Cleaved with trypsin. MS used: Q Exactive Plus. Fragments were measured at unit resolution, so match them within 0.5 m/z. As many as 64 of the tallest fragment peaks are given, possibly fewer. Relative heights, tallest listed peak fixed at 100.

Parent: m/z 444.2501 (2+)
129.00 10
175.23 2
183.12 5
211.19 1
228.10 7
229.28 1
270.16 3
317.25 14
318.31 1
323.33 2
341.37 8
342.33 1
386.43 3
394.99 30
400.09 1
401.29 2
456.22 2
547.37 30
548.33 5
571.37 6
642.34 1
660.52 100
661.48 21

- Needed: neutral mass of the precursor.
  886.486 Da; that is (m/z − 1.00728) times 2.

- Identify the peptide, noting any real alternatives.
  {"VKIDDAAR": "99%"}

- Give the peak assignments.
  175.23 → y(1)
317.25 → y(3)
547.37 → y(5)
660.52 → y(6)
394.99 → y(7) 2+
341.37 → b(3)
456.22 → b(4)
571.37 → b(5)
548.33 → y(5) 13C
661.48 → y(6) 13C

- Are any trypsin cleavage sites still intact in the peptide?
  Missed cleavage count: 1; located after K2.

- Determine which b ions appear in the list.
  b3, b4 and b5.

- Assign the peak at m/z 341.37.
  The signal at m/z 341.37 corresponds to b(3), namely the first 3 residues (VKI), charge 1+.

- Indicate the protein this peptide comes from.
  DNA topoisomerase 4 subunit B (parE, Q59192), residues 602 to 609.